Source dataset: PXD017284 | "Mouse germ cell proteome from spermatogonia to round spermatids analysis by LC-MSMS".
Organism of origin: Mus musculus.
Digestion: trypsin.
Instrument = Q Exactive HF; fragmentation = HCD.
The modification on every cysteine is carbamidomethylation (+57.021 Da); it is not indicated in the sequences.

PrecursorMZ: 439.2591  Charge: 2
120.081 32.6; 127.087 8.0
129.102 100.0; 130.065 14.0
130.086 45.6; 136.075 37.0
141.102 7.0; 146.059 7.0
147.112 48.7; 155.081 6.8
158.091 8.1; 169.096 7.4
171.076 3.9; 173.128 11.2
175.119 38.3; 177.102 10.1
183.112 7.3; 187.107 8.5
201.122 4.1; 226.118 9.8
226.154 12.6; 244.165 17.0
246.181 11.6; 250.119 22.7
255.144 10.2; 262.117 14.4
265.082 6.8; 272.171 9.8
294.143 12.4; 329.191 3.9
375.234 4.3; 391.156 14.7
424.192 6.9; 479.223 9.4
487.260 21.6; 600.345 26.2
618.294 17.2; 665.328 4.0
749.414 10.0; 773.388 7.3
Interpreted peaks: {"147.112": "y1 +K", "246.181": "y2 +V", "749.414": "y6", "129.102": "y1-H2O", "130.086": "y1-NH3", "226.118": "b2-NH3", "120.081": "Imm-F"}
Top hit: KNFEIVK
Reliability: 90%
Other contenders: none in contention
Matched intensity: 39%
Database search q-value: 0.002
Protein match: Ubiquitin carboxyl-terminal hydrolase 24 (Usp24, B1AY13)
Residues: 661-667